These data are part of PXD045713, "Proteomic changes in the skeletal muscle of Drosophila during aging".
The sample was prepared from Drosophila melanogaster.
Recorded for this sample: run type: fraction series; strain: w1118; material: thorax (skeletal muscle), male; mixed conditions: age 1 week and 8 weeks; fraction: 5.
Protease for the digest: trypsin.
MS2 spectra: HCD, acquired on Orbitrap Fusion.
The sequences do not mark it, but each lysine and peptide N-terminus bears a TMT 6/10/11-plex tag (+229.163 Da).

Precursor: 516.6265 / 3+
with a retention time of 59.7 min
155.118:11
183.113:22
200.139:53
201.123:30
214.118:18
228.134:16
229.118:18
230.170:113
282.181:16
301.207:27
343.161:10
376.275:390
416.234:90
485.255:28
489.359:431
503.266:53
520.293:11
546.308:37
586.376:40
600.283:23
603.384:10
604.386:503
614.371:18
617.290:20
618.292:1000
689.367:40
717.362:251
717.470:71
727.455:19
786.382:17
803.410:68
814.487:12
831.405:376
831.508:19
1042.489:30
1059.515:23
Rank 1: ADSDVNIDLK (very high)
PTMs: only the fixed ones | Theoretical neutral mass: 1546.8608 Da | Error: -2.0 ppm | Intensity explained: 95% | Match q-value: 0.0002 | Taxon: Drosophila melanogaster | Measured neutral mass: 1546.858 Da
Explained peaks: y1 (376.275); y2 (489.359); y3 (604.386); y4 (717.470); y5 (831.508); b1 (301.207); b2 (416.234); b3 (503.266); b4 (618.292); b5 (717.362); b6 (831.405); b8 (1059.515); y3-H2O (586.376); y5-NH3 (814.487); b3-H2O (485.255); b4-H2O (600.283); b8-NH3 (1042.489); a5 (689.367); a6 (803.410); int NI-CO (200.139); int ID-CO (201.123); int VN (214.118); int NI (228.134); int ID (229.118); int NID (343.161); cleaved tag (230.170)